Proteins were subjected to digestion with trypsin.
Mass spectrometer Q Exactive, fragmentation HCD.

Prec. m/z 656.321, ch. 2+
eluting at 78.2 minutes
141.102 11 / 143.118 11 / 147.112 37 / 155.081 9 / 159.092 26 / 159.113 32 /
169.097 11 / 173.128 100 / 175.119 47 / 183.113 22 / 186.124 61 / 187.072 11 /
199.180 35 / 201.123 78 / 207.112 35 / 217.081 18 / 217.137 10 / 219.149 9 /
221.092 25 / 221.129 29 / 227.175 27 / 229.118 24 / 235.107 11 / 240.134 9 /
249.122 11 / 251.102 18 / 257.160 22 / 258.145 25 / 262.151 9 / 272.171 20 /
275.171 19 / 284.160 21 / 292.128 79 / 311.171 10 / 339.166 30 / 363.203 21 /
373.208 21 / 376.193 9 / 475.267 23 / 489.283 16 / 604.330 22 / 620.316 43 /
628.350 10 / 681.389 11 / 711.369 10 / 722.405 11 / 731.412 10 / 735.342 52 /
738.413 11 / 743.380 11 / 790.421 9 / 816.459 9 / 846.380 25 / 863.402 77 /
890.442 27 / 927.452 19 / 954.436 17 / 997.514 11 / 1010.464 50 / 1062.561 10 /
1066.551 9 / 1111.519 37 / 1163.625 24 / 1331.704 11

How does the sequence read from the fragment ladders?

Precursor (2+) at m/z 656.321: neutral mass 1310.627 Da.

y series, C-terminal end first, starting from the mass of water plus a proton (19.018):
y1 175.119: +156.101 = R
y2 262.151: +87.032 = S
y4 489.283: +227.132 = a gap consistent with A + R, or L/I + N, or Q + V
y5 620.316: +131.033 = M
y6 735.342: +115.026 = D
y7 863.402: +128.060 = Q
y8 1010.464: +147.062 = F
y9 1111.519: +101.055 = T
Beyond the last y ion, up to the whole peptide (MH+): 200.12 = a gap consistent with L/I + S, or T + V

So far the sequence reads [200.12]TFQDM[227.132]SR, with masses in place of the unread parts.

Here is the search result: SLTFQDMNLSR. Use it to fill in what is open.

200.12 Da is SL, whose residues add up to 200.116.
227.132 Da is NL, whose residues add up to 227.127.
Total: 1310.629 Da calculated, 1310.627 Da from the precursor.

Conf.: 0.99
Annotation:
| m/z | ion |
|---|---|
| 173.128 | a2 |
| 175.119 | y1 |
| 183.113 | b2-H2O |
| 201.123 | b2 |
| 262.151 | y2 |
| 284.160 | b3-H2O |
| 489.283 | y4 |
| 620.316 | y5 |
| 735.342 | y6 |
| 846.380 | y7-NH3 |
| 863.402 | y7 |
| 1010.464 | y8 |
| 1111.519 | y9 |